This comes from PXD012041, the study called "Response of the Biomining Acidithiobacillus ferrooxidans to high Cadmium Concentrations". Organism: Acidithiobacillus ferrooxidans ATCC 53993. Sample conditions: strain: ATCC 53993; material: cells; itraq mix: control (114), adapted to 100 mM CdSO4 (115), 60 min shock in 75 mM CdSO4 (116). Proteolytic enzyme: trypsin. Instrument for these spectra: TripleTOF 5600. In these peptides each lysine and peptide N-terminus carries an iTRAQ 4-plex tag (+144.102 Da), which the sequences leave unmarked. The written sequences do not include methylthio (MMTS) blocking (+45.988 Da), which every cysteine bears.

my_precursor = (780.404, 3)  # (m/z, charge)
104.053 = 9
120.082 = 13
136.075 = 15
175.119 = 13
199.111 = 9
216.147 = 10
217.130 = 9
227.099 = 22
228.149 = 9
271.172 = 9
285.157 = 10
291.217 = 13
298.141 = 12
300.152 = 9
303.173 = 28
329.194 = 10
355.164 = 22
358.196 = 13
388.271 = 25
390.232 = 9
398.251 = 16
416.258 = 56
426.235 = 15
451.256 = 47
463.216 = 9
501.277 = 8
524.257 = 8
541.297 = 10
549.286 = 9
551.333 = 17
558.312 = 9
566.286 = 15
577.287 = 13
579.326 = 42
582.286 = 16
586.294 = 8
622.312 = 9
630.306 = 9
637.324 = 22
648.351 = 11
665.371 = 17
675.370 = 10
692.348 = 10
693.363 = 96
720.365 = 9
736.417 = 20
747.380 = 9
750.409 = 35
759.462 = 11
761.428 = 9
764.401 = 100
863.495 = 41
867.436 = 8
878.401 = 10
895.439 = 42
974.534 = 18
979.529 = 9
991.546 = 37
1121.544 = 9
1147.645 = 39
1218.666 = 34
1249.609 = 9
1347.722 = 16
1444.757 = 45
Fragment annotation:
764.401	b6
693.363	b5
416.258	b3
451.256	y3
1444.757	y13
579.326	b4
895.439	b7
863.495	y7
1147.645	y10
991.546	y8
750.409	y6
1218.666	y11
303.173	b2
388.271	a3
637.324	y5
227.099	internal PE
974.534	y8-NH3
665.371	y12-H2O++
1347.722	y12
582.286	internal PEAGVQ
398.251	b3-H2O
136.075	imm. Y
566.286	y4
175.119	y1
878.401	b7-NH3
675.370	b5-H2O
216.147	b1
463.216	internal LADY
271.172	y2-NH3
300.152	internal LAD
1121.544	b9
747.380	b6-NH3
1249.609	b11
104.053	imm. M
ID: ASIYNAMPEAGVQILADYLR - 99%
Modified residues: only the fixed ones; Explained intensity: 74%; Bonds covered: 18 of 19; Source protein: Phosphoserine aminotransferase (serC, B5EPR5); Protein positions: 336-355; Organism: Acidithiobacillus ferrooxidans; Observed mass: 2338.190 Da